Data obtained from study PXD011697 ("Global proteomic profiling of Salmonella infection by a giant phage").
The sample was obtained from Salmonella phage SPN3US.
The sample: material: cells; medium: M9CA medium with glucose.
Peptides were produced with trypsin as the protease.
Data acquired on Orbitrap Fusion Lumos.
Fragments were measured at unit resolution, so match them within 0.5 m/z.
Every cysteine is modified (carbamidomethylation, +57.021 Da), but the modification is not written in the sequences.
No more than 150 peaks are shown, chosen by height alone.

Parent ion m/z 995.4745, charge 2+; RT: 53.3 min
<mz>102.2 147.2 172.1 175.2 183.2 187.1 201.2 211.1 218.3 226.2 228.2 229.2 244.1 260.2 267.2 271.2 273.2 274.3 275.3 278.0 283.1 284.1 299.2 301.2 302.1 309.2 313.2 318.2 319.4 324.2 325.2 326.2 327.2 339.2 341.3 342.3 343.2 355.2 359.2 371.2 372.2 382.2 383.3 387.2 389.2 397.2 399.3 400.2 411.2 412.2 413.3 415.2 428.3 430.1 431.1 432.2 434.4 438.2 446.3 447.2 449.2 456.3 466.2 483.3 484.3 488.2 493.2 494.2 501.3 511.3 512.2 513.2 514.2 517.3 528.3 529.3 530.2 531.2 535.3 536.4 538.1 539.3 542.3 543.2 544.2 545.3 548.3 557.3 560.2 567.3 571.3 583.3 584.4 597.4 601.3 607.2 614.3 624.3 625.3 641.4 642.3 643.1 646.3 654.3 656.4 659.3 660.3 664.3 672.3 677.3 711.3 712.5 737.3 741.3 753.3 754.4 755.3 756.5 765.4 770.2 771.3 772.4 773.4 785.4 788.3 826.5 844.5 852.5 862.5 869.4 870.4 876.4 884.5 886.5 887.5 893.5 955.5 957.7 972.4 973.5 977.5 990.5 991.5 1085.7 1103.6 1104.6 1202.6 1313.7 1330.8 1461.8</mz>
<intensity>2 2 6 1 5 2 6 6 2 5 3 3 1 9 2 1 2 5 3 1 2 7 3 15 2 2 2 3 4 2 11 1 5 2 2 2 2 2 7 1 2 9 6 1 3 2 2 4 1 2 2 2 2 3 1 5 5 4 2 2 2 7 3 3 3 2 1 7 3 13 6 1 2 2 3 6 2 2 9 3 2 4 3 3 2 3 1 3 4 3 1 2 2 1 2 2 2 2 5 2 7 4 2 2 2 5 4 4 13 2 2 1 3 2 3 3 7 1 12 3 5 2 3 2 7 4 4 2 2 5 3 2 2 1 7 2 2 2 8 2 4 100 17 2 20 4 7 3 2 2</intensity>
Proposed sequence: EVNGEMQVIPQTETDTAK
Probability: 99%
Next best: none found
Modifications: none
Share of listed intensity explained: 47%
Cleavages seen: 15 of 17
Organism: Salmonella phage
Residues whose order the peaks leave open: E1-V2, A17-K18
Assignments: 218.3 (y2); 319.4 (y3); 434.4 (y4); 535.3 (y5); 664.3 (y6); 765.4 (y7); 893.5 (y8); 990.5 (y9); 1103.6 (y10); 1202.6 (y11); 229.2 (b2); 343.2 (b3); 400.2 (b4); 529.3 (b5); 660.3 (b6); 788.3 (b7); 887.5 (b8); 301.2 (y3-H2O); 1313.7 (y12-NH3); 211.1 (b2-H2O); 325.2 (b3-H2O); 382.2 (b4-H2O); 511.3 (b5-H2O); 642.3 (b6-H2O); 771.3 (b7-NH3); 869.4 (b8-H2O); 501.3 (a5); 530.2 (b5 13C); 536.4 (y5 13C); 772.4 (b7-NH3 13C); 991.5 (y9 13C); 1104.6 (y10 13C)